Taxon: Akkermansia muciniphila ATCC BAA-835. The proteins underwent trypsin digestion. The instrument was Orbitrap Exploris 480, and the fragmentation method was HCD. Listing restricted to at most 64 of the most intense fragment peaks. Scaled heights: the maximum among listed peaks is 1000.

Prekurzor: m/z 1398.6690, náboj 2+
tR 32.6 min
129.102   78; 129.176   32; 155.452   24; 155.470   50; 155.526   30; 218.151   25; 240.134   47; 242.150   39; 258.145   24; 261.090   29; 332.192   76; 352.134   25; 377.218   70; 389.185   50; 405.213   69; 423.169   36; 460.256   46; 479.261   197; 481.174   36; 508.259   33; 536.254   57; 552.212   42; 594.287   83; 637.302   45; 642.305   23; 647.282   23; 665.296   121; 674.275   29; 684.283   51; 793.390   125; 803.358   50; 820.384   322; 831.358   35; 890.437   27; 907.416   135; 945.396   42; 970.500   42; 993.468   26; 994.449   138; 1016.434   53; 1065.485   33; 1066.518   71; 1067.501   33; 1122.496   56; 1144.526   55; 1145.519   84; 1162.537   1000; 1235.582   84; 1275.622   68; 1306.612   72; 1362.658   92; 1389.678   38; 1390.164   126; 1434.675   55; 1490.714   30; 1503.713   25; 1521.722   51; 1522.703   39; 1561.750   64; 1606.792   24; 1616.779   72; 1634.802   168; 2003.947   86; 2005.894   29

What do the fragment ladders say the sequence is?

With a charge of 2+, the precursor at m/z 1398.6690 amounts to 2795.323 Da as a neutral molecule.

The y ions, taken from the C-terminus, build up from water plus a proton (19.018):
y2 218.151: +199.133 = a gap that fits A + K (order open)
y3 332.192: +114.041 = N
y4 479.261: +147.069 = F
y5 594.287: +115.026 = D
y7 820.384: +226.097 = a gap that fits E + P (order open)
y8 907.416: +87.032 = S
y9 994.449: +87.033 = S
y10 1065.485: +71.036 = A
y11 1162.537: +97.052 = P
y12 1275.622: +113.085 = L/I
y13 1362.658: +87.036 = S
y14 1490.714: +128.056 = Q
y15 1561.750: +71.036 = A
y(n) 2003.947: +442.197 = a gap (residues unknown)
Step from the final y ion to the whole peptide (MH+): 792.38 = a gap (residues unknown)

Series: b; read from: N-terminus; start: a proton (1.007):
b(n) 242.150: +241.143 = a gap that fits L/I + Q (order open)
b(n) 405.213: +163.063 = Y
b(n) 536.254: +131.041 = M
b(n) 665.296: +129.042 = E
b(n) 793.390: +128.094 = K
b(n) 890.437: +97.047 = P
b(n) 1122.496: +232.059 = a gap that fits C + E (order open)
b(n) 1235.582: +113.086 = L/I
b(n) 1306.612: +71.030 = A
b(n) 1434.675: +128.063 = Q
b(n) 1634.802: +200.127 = a gap that fits L/I + S, or T + V (order open)

These steps get as far as (241.143 Da)YMEKP(232.059 Da)LAQSLPASS(226.097 Da)DFN(199.133 Da), leaving the gaps open. L is written for L/I.

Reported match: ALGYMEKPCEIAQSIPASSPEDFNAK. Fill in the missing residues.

241.143: ALG, 241.143 by calculation
232.059: CE, 232.052 by calculation
226.097: PE, 226.095 by calculation
199.133: AK, 199.132 by calculation
The peptide's calculated mass is 2795.315 Da.

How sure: 99%
Marked peaks: [(218.151, "y2"), (332.192, "y3"), (479.261, "y4"), (594.287, "y5"), (820.384, "y7"), (907.416, "y8"), (994.449, "y9"), (1065.485, "y10"), (1162.537, "y11"), (1275.622, "y12"), (1362.658, "y13"), (1490.714, "y14"), (1561.750, "y15"), (2003.947, "y19"), (1066.518, "y20(2+)"), (242.150, "b3"), (405.213, "b4"), (536.254, "b5"), (665.296, "b6"), (793.390, "b7"), (890.437, "b8"), (1122.496, "b10"), (1235.582, "b11"), (1306.612, "b12"), (1434.675, "b13"), (1634.802, "b15"), (129.102, "y1-H2O"), (803.358, "y7-NH3"), (1144.526, "y11-H2O"), (1145.519, "y11-NH3"), (647.282, "b6-H2O"), (1616.779, "b15-H2O"), (377.218, "a4"), (508.259, "a5"), (637.302, "a6"), (1606.792, "a15"), (1390.164, "prec-NH3(2+)"), (240.134, "int EK-H2O"), (258.145, "int EK"), (261.090, "int ME"), (352.134, "int GYM"), (389.185, "int MEK"), (481.174, "int GYME"), (674.275, "int PEDFNA")]